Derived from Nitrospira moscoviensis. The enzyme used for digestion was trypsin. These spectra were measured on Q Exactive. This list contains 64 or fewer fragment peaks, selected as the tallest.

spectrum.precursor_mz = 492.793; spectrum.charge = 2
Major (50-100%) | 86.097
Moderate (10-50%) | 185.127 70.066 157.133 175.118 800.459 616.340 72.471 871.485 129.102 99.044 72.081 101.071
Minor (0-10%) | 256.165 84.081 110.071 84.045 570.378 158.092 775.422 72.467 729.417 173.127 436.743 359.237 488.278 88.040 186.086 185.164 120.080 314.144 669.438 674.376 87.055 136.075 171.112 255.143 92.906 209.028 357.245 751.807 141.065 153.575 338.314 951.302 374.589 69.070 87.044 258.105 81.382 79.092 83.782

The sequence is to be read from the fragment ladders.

Charge 2+ and m/z 492.793 put the neutral mass of the precursor at 983.571 Da.

y series, read from the C-terminus, beginning at water plus a proton (19.018):
y1 175.118: +156.100 = R
y3 359.237: +184.119 = a gap that may be A + L/I (this step gives no order)
y4 488.278: +129.041 = E
y5 616.340: +128.062 = Q
y6 729.417: +113.077 = L/I
y7 800.459: +71.042 = A
y8 871.485: +71.026 = A
End of the y ladder to MH+: 113.09 = L/I

In the b series, reading runs from the N-terminus and begins at a proton (1.007):
b2 185.127: +184.120 = a gap that may be A + L/I (this step gives no order)
b3 256.165: +71.038 = A

Result: LAALQE[184.119]R, incomplete where a mass is shown. L = Leu or Ile.

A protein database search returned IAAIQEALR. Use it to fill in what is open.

Gap 184.119 -> AL (184.121)
Peptide mass: 983.576 Da (calculated).

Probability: 99%
Fragment ions: y1+ = 175.118; y3+ = 359.237; y4+ = 488.278; y5+ = 616.340; y6+ = 729.417; y7+ = 800.459; y8+ = 871.485; b2+ = 185.127; b3+ = 256.165; y1-NH3+ = 158.092; a2+ = 157.133; int QE = 258.105; imm. E-H2O = 84.045; imm. L/I = 86.097; imm. Q = 101.071